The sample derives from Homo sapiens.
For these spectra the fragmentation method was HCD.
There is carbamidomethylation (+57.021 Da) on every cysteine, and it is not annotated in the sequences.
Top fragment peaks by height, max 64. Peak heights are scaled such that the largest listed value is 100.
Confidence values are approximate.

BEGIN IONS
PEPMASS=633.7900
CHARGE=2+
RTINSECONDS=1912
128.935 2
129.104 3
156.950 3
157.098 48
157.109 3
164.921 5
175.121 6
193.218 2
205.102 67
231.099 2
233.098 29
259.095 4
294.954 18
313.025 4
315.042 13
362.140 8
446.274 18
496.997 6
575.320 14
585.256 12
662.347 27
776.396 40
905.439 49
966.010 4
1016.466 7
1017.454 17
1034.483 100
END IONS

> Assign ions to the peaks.
175.121 is y1+ | 446.274 is y4+ | 575.320 is y5+ | 662.347 is y6+ | 776.396 is y7+ | 905.439 is y8+ | 1034.483 is y9+ | 233.098 is b2+ | 362.140 is b3+ | 157.109 is y1-H2O+ | 1016.466 is y9-H2O+ | 1017.454 is y9-NH3+ | 205.102 is a2+ | 231.099 is int(EE-CO) | 259.095 is int(EE)

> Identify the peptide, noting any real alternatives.
TMEENSESALR - very high

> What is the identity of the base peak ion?
The identity of the m/z 1034.483 peak is y9+: the last 9 residues (EENSESALR), charge 1+.